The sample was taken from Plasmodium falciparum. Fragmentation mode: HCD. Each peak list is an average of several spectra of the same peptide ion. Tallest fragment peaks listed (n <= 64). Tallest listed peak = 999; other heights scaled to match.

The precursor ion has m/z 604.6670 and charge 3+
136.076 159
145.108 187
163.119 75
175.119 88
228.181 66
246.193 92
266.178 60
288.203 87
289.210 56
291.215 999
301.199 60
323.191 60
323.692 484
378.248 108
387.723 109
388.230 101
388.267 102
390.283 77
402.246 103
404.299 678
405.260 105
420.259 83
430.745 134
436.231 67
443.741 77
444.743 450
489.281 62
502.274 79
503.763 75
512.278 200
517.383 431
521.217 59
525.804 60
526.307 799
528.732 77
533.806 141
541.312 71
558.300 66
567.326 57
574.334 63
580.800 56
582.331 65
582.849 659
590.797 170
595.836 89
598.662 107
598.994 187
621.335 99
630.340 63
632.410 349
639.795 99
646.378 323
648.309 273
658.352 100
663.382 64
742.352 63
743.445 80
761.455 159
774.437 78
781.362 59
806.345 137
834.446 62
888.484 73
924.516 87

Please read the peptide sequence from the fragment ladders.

From precursor m/z 604.6670 and charge 3+, the neutral mass comes to 1810.979 Da.

y series, read from the C-terminus, beginning at water plus a proton (19.018):
y1 291.215: +272.197 = K(+144.10)
y2 404.299: +113.084 = L/I
y3 517.383: +113.084 = L/I
y4 632.410: +115.027 = D
y5 761.455: +129.045 = E
y6 924.516: +163.061 = Y
From the last y ion to the whole peptide (MH+): 887.47 = an unread stretch

Stepping through the b ions from the N-terminus, beginning from a proton (1.007):
b? 646.378: +645.371 = an unread stretch
b? 774.437: +128.059 = Q
b? 888.484: +114.047 = N

Putting the steps together: [gap 645.371]QNYEDLLK(itraq4). This is not a full sequence. Read L as L or I.

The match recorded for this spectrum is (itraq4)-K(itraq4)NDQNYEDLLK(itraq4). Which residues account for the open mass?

- (itraq4)-K(itraq4)ND: calculated 645.369, observed 645.371
Its calculated mass is 1810.979 Da, and the precursor gives 1810.979.

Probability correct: 99%
Peaks accounted for: Y immonium = 136.076; intact tag = 145.108; b2^2 = 266.178; y1 = 291.215; b3^2 = 323.692; b4^2 = 387.723; b4^2 M+1 = 388.230; y2 = 404.299; b5-17^2 = 436.231; b5^2 = 444.743; y3 = 517.383; int. YEDL = 521.217; b7^2 = 590.797; precursor-18^3 = 598.662; precursor-17^3 = 598.994; y4 = 632.410; b8-17^2 = 639.795; b3 = 646.378; b8^2 = 648.309; y5-18 = 743.445; y5 = 761.455; b4 = 774.437; b5 = 888.484; y6 = 924.516